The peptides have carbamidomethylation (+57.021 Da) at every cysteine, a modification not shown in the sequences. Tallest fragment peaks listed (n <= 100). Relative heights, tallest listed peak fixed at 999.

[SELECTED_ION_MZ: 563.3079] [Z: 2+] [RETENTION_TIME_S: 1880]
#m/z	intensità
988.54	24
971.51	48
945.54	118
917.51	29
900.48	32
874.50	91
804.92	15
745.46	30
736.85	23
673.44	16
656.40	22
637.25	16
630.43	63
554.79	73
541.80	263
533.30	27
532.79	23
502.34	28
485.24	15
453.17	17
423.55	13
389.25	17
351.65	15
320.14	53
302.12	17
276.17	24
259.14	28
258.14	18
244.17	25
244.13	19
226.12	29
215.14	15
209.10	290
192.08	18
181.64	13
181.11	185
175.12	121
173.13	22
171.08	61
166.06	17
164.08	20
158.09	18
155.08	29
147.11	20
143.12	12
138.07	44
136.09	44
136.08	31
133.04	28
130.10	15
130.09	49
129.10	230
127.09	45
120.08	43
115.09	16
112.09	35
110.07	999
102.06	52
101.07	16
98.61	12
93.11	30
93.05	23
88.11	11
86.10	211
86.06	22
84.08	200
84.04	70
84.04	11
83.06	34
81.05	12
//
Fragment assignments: 84.04 = immonium E-H2O; 86.10 = immonium L/I; 102.06 = immonium E; 110.07 = immonium H; 112.09 = immonium R-NH3; 158.09 = y1-NH3; 175.12 = y1; 181.11 = a2; 209.10 = b2; 215.14 = internal IT; 259.14 = y2-NH3; 276.17 = y2; 320.14 = b3-H2O; 389.25 = y3; 453.17 = b4; 502.34 = y4; 554.79 = p-NH3++; 673.44 = y5; 900.48 = y7-NH3; 917.51 = y7; 971.51 = y8-NH3; 988.54 = y8
Interpretation: HAEDK[Carbamyl]LITR [probable, 90%]
Modified residues: carbamylation on K5 | Mass error: +6.6 ppm | Explained intensity: 55% | Backbone bonds with an ion: 7 of 8 | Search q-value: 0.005

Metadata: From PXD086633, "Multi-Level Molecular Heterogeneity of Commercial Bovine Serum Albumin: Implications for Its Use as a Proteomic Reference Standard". Taxon: Bos taurus. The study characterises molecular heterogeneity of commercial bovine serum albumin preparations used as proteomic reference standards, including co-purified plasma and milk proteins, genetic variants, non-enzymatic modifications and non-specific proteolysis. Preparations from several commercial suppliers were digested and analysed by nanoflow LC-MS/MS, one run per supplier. Conditions of this sample: material: commercial serum albumin preparation; commercial source: VWR; extract: reduced, carbamidomethylated, trypsin digest. Cleavage enzyme: trypsin. Mass spectrometer: Q Exactive. Fragmentation method: HCD.